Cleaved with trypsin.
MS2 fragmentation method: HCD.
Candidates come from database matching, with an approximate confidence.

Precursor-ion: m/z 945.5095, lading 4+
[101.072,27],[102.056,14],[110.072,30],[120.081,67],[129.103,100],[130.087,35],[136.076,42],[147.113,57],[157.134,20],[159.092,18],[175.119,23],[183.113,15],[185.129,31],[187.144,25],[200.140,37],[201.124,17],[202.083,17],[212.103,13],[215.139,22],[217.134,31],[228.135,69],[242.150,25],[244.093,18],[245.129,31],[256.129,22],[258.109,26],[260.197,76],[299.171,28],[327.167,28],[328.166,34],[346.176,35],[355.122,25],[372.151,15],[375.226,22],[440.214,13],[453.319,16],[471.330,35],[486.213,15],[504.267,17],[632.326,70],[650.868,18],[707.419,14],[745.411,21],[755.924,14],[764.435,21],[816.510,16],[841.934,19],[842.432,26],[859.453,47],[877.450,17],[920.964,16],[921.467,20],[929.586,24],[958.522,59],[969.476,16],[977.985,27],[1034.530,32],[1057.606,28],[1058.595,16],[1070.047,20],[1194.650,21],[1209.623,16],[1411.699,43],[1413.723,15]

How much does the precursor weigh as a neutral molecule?
M = (m/z − 1.00728) × 4 = 3778.009 Da.

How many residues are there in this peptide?
35 residues long.

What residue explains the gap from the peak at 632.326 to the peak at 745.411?
The distance between the peaks is 113.085, which fits the residue mass of leucine or isoleucine (L/I), 113.084.

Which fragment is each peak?
101.072,Q immonium
102.056,E immonium
110.072,H immonium
120.081,F immonium
129.103,b2²⁺
130.087,y1-NH3
147.113,y1
157.134,LA-CO internal
185.129,LA internal
187.144,LT-CO internal
200.140,NL-CO internal
202.083,NS internal
215.139,LT internal
217.134,PF-CO internal
228.135,NL internal
242.150,IQ internal
244.093,EN internal
245.129,PF internal
258.109,QE internal
260.197,y2
299.171,NLA internal
328.166,TPF-H2O internal
346.176,TPF internal
372.151,QEN internal
375.226,y3
453.319,b4-H2O
471.330,b4
504.267,y4
632.326,y6
650.868,b11²⁺
745.411,y7
755.924,b13-NH3²⁺
764.435,b13²⁺
841.934,y16²⁺
842.432,y8-NH3
859.453,y8
877.450,y17²⁺
920.964,y18²⁺
921.467,y18²⁺ M+1
929.586,b8
958.522,y9
969.476,y19-NH3²⁺
977.985,y19²⁺
1034.530,y20²⁺
1070.047,y21²⁺
1194.650,y11
1411.699,y13

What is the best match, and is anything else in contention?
{"KKLTPFTIQENLNLALNSASAIGC[+57.0215]HVVNIGAEDLK": "99%"}